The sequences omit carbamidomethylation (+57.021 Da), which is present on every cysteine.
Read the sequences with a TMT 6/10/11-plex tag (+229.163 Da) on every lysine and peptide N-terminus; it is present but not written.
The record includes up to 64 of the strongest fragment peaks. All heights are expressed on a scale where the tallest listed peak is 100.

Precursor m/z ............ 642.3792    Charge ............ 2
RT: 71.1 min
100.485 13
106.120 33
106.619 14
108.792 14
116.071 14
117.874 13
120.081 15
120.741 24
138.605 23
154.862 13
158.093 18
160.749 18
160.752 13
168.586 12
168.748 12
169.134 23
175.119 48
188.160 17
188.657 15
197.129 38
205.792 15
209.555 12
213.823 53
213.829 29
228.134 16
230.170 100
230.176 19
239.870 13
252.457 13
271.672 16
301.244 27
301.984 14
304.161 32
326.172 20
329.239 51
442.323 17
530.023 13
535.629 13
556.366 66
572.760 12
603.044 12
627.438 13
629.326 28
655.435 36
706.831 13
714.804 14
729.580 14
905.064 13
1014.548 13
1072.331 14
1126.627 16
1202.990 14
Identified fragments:
y1-NH3 158.09
y1 175.12
whole tag 230.17
a1 301.24
y2 304.16
internal PVE 326.17
b1 329.24
b2 442.32
b3 556.37
a4 627.44
y5 629.33
b4 655.44
Possible peptides:
1. VLNVPVEER - firm
Mods: only the fixed ones
Calculated mass: 1282.7448 Da
Precursor mass error: -0.7 ppm
Matched intensity: 40%
Bond coverage: 6 of 8
Residues whose order the peaks leave open: P5-E7

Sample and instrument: The biological source of the sample is Drosophila melanogaster. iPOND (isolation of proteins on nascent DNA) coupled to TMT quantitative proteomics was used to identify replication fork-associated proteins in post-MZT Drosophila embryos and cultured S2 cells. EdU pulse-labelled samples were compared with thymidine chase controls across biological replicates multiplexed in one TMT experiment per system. Conditions of this sample: material: whole embryos; time: 3-5 h after egg laying (post-MZT); extract: iPOND streptavidin pull-down of EdU-labelled nascent chromatin; multiplexed conditions: EdU pulse and thymidine chase replicates. Digestion protease: trypsin. The fragmentation method was HCD.